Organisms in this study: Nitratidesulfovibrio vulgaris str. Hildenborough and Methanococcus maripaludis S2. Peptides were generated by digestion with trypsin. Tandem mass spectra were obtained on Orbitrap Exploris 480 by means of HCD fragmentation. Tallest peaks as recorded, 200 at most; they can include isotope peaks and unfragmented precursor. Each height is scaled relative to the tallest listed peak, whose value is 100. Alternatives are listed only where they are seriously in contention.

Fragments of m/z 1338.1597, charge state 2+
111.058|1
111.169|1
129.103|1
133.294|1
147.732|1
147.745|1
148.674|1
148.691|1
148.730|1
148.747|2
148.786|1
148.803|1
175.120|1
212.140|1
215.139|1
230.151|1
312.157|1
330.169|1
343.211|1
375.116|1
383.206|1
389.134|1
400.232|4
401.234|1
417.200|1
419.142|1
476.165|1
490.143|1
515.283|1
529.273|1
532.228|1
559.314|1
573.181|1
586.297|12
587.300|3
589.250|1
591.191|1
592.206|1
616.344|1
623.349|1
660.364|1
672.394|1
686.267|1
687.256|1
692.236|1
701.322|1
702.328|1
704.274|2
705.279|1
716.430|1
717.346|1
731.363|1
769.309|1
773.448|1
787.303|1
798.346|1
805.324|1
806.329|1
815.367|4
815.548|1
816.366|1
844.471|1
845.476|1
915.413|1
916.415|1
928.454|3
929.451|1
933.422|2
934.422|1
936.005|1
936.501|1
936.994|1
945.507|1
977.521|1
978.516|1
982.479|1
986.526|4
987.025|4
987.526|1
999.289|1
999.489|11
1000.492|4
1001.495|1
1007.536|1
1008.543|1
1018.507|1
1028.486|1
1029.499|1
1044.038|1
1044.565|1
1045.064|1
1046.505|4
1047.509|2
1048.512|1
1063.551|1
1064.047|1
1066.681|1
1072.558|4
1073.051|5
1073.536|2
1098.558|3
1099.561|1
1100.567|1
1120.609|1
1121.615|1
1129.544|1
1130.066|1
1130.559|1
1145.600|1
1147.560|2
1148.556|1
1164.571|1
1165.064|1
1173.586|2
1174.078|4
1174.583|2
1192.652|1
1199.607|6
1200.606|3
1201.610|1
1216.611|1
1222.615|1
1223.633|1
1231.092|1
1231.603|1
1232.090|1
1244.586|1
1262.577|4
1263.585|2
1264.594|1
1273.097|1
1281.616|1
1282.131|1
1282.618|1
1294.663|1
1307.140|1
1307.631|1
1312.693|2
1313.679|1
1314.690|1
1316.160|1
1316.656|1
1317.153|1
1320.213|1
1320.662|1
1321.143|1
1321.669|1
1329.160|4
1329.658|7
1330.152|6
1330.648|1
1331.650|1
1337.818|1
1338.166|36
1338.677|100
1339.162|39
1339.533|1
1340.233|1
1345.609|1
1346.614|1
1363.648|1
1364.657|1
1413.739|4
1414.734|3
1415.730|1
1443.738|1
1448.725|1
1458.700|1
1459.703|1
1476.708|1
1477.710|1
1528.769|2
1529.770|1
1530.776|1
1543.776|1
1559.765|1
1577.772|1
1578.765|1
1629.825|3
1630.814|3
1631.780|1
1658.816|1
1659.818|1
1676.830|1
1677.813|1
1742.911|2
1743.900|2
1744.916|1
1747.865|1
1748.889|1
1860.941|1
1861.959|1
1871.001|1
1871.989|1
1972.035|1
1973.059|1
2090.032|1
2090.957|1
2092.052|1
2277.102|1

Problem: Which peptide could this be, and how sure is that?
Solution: ITDSDGDTKLTDTITVAINDGEGPAR
Est. probability: 99%
Other candidates: none close

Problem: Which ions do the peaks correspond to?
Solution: 175.120 (y(1)), 343.211 (y(3)), 400.232 (y(4)), 529.273 (y(5)), 586.297 (y(6)), 701.322 (y(7)), 815.367 (y(8)), 928.454 (y(9)), 999.489 (y(10)), 1098.558 (y(11)), 1199.607 (y(12)), 1312.693 (y(13)), 1413.739 (y(14)), 1528.769 (y(15)), 1629.825 (y(16)), 1742.911 (y(17)), 1871.001 (y(18)), 936.005 (y(18)^2), 1972.035 (y(19)), 986.526 (y(19)^2), 1044.038 (y(20)^2), 1072.558 (y(21)^2), 1130.066 (y(22)^2), 1173.586 (y(23)^2), 1231.092 (y(24)^2), 1281.616 (y(25)^2), 215.139 (b(2)), 330.169 (b(3)), 417.200 (b(4)), 532.228 (b(5)), 589.250 (b(6)), 704.274 (b(7)), 805.324 (b(8)), 933.422 (b(9)), 1046.505 (b(10)), 1147.560 (b(11)), 1262.577 (b(12)), 1476.708 (b(14)), 1577.772 (b(15)), 1676.830 (b(16)), 1747.865 (b(17)), 1860.941 (b(18)), 2090.032 (b(20)), 383.206 (y(4)-17), 798.346 (y(8)-17), 977.521 (y(19)-18^2), 1063.551 (y(21)-18^2), 1164.571 (y(23)-18^2), 1273.097 (y(25)-17^2), 312.157 (b(3)-18), 686.267 (b(7)-18), 915.413 (b(9)-18), 1028.486 (b(10)-18), 1129.544 (b(11)-18), 1345.609 (b(13)-18), 1458.700 (b(14)-18), 1559.765 (b(15)-18), 1658.816 (b(16)-18), 1018.507 (a(10)), 1448.725 (a(14)), 1329.160 (parent-18^2), 1329.658 (parent-17^2), 1338.166 (parent^2), 212.140 (int(TK-18)), 230.151 (int(TK)), 375.116 (int(DSDG)), 389.134 (int(DGDT)), 419.142 (int(TDSD)), 401.234 (y(4) iso1), 587.300 (y(6) iso1), 702.328 (y(7) iso1), 705.279 (b(7) iso1), 806.329 (b(8) iso1), 816.366 (y(8) iso1), 916.415 (b(9)-18 iso1), 929.451 (y(9) iso1), 934.422 (b(9) iso1), 936.501 (y(18)^2 iso1), 987.025 (y(19)^2 iso1), 987.526 (y(19)^2 iso2), 1000.492 (y(10) iso1), 1001.495 (y(10) iso2), 1047.509 (b(10) iso1), 1048.512 (b(10) iso2), 1064.047 (y(21)-18^2 iso1), 1073.051 (y(21)^2 iso1), 1099.561 (y(11) iso1), 1100.567 (y(11) iso2), 1130.559 (y(22)^2 iso1), 1148.556 (b(11) iso1), 1165.064 (y(23)-18^2 iso1), 1174.078 (y(23)^2 iso1), 1174.583 (y(23)^2 iso2), 1200.606 (y(12) iso1), 1201.610 (y(12) iso2), 1231.603 (y(24)^2 iso1), 1263.585 (b(12) iso1), 1264.594 (b(12) iso2), 1330.152 (parent-17^2 iso1), 1330.648 (parent-17^2 iso2), 1338.677 (parent^2 iso1), 1346.614 (b(13)-18 iso1), 1414.734 (y(14) iso1), 1415.730 (y(14) iso2), 1459.703 (b(14)-18 iso1), 1477.710 (b(14) iso1), 1529.770 (y(15) iso1), 1530.776 (y(15) iso2), 1578.765 (b(15) iso1), 1630.814 (y(16) iso1), 1659.818 (b(16)-18 iso1), 1743.900 (y(17) iso1), 1744.916 (y(17) iso2), 1861.959 (b(18) iso1), 1871.989 (y(18) iso1)

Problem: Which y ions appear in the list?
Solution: y1, y3, y4, y5, y6, y7, y8, y9, y10, y11, y12, y13, y14, y15, y16, y17, y18, y19, y20, y21, y22, y23, y24 and y25.